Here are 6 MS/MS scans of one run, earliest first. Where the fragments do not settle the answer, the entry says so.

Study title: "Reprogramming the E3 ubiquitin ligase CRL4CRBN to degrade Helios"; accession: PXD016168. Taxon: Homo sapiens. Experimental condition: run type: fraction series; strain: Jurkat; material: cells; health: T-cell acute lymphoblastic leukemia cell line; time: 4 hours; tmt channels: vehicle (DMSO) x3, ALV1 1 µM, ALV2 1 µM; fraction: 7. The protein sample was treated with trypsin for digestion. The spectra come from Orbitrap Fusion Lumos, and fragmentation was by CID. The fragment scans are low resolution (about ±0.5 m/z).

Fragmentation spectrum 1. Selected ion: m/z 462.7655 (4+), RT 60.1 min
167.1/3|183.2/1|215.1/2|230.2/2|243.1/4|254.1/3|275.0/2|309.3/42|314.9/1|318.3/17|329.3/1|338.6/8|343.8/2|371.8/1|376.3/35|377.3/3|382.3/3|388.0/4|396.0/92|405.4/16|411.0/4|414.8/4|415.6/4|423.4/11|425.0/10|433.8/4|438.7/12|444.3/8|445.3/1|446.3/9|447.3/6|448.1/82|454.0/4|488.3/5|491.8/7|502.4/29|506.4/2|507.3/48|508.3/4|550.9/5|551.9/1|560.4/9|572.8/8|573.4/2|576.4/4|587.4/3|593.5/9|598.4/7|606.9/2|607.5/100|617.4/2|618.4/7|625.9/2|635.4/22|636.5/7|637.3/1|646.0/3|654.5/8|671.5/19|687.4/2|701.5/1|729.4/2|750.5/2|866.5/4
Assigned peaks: 607.5 (b9++), 448.1 (b10+++), 507.3 (y2), 376.3 (y1), 502.4 (b7++), 635.4 (y3), 671.5 (b10++), 318.3 (y3++), 405.4 (b9+++), 423.4 (y5++), 425.0 (b6-H2O++), 560.4 (y7++), 444.3 (b2), 654.5 (y9++), 618.4 (y3-NH3), 598.4 (b4), 636.5 (y3 13C), 550.9 (b8++), 508.3 (y2 13C), 433.8 (b6++), 866.5 (b6), 377.3 (y1 13C), 254.1 (y2++), 625.9 (y8++), 445.3 (b2 13C)
Peptide matches:
1) (+229.16)-TLPGMHHPIQMK(+229.16) | almost certain
Modified residues: a TMT 6/10/11-plex tag on the N-terminus and a TMT 6/10/11-plex tag on K12 | Share of listed intensity explained: 63% | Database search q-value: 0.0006 | Source protein: CUGBP Elav-like family member 2 (CELF2, O95319) | Location: 108-119

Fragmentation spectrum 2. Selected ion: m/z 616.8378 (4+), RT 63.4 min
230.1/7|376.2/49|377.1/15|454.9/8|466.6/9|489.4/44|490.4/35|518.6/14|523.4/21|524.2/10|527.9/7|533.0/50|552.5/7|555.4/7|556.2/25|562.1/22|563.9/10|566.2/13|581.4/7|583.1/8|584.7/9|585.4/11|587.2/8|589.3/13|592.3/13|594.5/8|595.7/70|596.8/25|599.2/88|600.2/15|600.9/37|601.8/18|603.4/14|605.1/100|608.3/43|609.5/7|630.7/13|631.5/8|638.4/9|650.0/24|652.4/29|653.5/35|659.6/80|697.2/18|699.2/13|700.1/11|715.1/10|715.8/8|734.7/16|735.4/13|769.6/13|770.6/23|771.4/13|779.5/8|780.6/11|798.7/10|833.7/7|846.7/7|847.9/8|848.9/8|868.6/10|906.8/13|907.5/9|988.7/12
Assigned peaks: 533.0 (b12+++), 376.2 (y1), 489.4 (y2), 652.4 (y3), 734.7 (b11++), 377.1 (y1 13C), 518.6 (b7++), 769.6 (b5), 699.2 (b10++), 630.7 (b9++), 868.6 (y5), 715.1 (y10++), 798.7 (b12++), 638.4 (b4), 847.9 (y12++), 779.5 (y11++)
Peptide matches:
1) (+229.16)-VLPVMHESHHAQSEYIK(+229.16) as its M+1 isotope | almost certain
Modified residues: a TMT 6/10/11-plex tag on the N-terminus and a TMT 6/10/11-plex tag on K17 | Share of listed intensity explained: 24% | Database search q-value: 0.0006 | Source protein: Coiled-coil domain-containing protein 77 (CCDC77, Q9BR77) | Location: 331-347

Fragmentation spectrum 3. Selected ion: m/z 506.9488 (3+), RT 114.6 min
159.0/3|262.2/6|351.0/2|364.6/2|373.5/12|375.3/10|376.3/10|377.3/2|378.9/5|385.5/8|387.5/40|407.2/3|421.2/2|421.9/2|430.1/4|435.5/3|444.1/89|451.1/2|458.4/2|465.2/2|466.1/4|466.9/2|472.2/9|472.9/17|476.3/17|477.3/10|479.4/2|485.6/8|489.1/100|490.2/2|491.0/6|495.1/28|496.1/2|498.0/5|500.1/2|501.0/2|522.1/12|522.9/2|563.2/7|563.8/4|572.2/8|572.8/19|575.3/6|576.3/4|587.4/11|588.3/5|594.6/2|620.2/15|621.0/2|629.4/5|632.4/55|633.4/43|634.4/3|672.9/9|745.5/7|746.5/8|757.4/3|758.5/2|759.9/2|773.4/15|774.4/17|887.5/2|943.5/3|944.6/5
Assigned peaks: 444.1 (b5++), 632.4 (y6), 572.8 (b8++), 476.3 (y4), 472.9 (b6++), 774.4 (b4), 620.2 (b9-H2O++), 373.5 (y7++), 522.1 (b7++ or y9-NH3++), 375.3 (y3), 672.9 (b10++), 745.5 (y7), 575.3 (y5), 262.2 (y2), 629.4 (b9++), 944.6 (b6), 159.0 (Imm-W), 757.4 (b4-NH3), 887.5 (b5)
Peptide matches:
1) (+229.16)-DN(+0.98)QWLGVTLSR | about even
2) (+229.16)-DNQWLGVTLSR as its M+1 isotope | less likely
3) (+229.16)-DNQ(+0.98)WLGVTLSR | less likely
A deamidated peptide is hard to tell from a heavier isotope of the unmodified one.
Source protein: Integrin alpha-4 (ITGA4, P13612) | Location: 123-133

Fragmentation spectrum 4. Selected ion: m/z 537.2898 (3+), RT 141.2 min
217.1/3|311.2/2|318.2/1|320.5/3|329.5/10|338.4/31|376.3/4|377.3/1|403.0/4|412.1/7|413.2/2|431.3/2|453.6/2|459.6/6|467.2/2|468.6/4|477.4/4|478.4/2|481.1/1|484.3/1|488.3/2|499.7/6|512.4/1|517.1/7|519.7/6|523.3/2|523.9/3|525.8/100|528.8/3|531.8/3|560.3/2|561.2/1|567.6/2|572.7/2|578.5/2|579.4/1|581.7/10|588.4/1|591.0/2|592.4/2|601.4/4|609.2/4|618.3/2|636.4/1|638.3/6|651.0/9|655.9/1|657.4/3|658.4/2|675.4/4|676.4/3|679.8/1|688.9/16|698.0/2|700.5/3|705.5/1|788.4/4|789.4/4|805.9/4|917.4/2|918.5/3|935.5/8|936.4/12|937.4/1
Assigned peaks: 525.8 (y7++), 338.4 (b6++ or y4++), 581.7 (y8-NH3++ or y8-H2O++), 329.5 (b6-H2O++ or y4-H2O++), 935.5 (b8), 376.3 (y1), 788.4 (b7), 477.4 (y2), 217.1 (b2), 560.3 (b5), 578.5 (y3), 478.4 (y2 13C), 377.3 (y1 13C)
Peptide matches:
1) TDTLEDLFPTTK(+229.16) | highly likely
2) TDTLELDFPTTK(+229.16) | less likely
These differ by one swap of neighbours.
Modified residues: a TMT 6/10/11-plex tag on K12 | Share of listed intensity explained: 52% | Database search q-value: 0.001 | Source protein: X-ray repair cross-complementing protein 5 (XRCC5, P13010) | Location: 470-481

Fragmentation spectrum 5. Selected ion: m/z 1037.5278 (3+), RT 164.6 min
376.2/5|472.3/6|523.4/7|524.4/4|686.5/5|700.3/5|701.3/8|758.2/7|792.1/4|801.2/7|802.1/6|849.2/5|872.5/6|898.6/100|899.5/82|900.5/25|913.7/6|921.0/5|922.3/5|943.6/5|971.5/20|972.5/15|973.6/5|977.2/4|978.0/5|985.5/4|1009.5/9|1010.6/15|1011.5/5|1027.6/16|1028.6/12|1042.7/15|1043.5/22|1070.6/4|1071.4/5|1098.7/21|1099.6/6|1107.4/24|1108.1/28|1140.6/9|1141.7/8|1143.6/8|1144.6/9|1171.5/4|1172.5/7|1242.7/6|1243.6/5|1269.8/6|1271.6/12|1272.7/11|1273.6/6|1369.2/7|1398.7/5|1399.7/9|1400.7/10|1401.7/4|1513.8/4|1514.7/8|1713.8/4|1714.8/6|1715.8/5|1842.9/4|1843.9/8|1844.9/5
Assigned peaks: 898.6 (y5), 1107.4 (b19++), 971.5 (b8), 1027.6 (y6), 972.5 (b8 13C), 1042.7 (b18++ or b9), 1010.6 (y6-NH3), 1271.6 (b11), 1028.6 (y6 13C), 1272.7 (b11 13C), 1140.6 (y7), 1399.7 (b12), 1009.5 (y6-H2O), 1143.6 (b10), 1141.7 (y7 13C), 701.3 (b5), 523.4 (y2), 472.3 (b2), 872.5 (b7), 376.2 (y1), 686.5 (y3), 1011.5 (y6-NH3 13C), 700.3 (b12++), 977.2 (b17-H2O++), 1513.8 (b13), 1713.8 (b15), 1070.6 (y16++), 1842.9 (b16)
Peptide matches:
1) (+229.16)-IEGGN(+0.98)GNVATQQNSLEQLEPDYFK(+229.16) | highly likely
Modified residues: a TMT 6/10/11-plex tag on the N-terminus, deamidation on N5 and a TMT 6/10/11-plex tag on K24 | Share of listed intensity explained: 49% | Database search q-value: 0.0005 | Source protein: Receptor-binding cancer antigen expressed on SiSo cells (EBAG9, O00559) | Location: 73-96

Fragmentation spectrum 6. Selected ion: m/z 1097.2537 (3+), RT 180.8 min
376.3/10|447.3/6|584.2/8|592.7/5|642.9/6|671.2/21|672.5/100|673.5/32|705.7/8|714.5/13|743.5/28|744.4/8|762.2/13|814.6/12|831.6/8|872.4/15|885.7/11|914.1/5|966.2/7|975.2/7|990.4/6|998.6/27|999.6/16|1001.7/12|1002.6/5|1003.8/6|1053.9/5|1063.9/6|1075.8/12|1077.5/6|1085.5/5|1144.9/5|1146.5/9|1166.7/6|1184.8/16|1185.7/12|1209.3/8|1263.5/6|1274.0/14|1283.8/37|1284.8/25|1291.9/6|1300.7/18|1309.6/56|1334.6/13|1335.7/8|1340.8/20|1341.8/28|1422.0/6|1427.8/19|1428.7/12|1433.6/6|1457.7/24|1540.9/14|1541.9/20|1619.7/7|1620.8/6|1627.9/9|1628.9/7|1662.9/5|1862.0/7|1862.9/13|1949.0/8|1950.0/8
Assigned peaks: 672.5 (y4), 1309.6 (b24++), 1283.8 (b11), 673.5 (y4 13C), 743.5 (y5), 998.6 (b8), 1284.8 (b11 13C), 1457.7 (b27++), 671.2 (y10++ or b12++), 1340.8 (y10 or b12), 1427.8 (y11), 999.6 (b8 13C), 1184.8 (b10), 872.4 (y6), 1540.9 (b14), 1274.0 (b23++), 714.5 (y11++ or b13++), 762.2 (b14-H2O++), 1428.7 (y11 13C), 1001.7 (y7), 1185.7 (b10 13C), 814.6 (b6 or b15++), 885.7 (b7), 376.3 (y1), 1627.9 (b15), 1146.5 (y20++), 1949.0 (y16 or b18), 744.4 (y5 13C), 1209.3 (b22++), 831.6 (y13++), 1628.9 (b15 13C), 447.3 (y2), 1003.8 (y17++), 1166.7 (b10-H2O), 1085.5 (b9), 1002.6 (y7 13C), 1144.9 (b21++)
Peptide matches:
1) (+229.16)-LSAQGQAISVVGSLSSM(+15.99)SPLEEEAPQAK(+229.16) as its M+1 isotope | almost certain
Modified residues: a TMT 6/10/11-plex tag on the N-terminus, oxidation on M17 and a TMT 6/10/11-plex tag on K28 | Share of listed intensity explained: 73% | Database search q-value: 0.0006 | Source protein: Symplekin (SYMPK, Q92797) | Location: 493-520